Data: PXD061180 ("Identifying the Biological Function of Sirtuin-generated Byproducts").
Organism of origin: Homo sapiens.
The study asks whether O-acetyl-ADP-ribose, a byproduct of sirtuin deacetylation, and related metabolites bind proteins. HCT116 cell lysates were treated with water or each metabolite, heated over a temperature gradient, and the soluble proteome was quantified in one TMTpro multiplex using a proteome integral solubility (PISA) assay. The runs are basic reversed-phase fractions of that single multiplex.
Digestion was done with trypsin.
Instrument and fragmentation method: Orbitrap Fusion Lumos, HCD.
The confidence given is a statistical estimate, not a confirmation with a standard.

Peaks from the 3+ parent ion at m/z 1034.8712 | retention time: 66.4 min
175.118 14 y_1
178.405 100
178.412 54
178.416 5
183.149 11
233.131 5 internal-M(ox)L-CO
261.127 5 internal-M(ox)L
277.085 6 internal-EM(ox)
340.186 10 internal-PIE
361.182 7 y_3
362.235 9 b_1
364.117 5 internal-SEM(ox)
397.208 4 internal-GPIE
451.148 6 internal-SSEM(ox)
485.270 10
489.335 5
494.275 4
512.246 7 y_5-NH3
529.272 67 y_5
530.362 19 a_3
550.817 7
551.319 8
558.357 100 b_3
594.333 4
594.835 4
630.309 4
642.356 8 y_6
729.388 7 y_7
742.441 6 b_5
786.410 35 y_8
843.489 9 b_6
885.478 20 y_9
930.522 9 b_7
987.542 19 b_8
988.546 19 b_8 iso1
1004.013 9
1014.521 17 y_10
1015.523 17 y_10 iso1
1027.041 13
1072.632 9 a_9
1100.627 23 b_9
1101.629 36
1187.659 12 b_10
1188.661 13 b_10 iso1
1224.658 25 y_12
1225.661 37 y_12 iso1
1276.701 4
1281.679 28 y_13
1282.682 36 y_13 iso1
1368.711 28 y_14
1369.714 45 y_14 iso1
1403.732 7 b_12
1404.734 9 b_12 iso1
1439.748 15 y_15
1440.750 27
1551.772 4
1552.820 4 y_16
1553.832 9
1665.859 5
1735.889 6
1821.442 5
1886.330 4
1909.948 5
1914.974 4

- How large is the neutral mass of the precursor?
  Taking the proton mass 1.00728 off the m/z and then multiplying by 3 gives 3101.592 Da.

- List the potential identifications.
  #1 (tmtpro)-GPVPSTSGISSEM(ox)LASGPIEVGSLPAGER (confidence 99%)

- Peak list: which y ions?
  y1, y3, y5, y6, y7, y8, y9, y10, y12, y13, y14, y15 and y16.

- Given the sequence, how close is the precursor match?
  Theoretical m/z 1034.8698; mass error +1.4 ppm.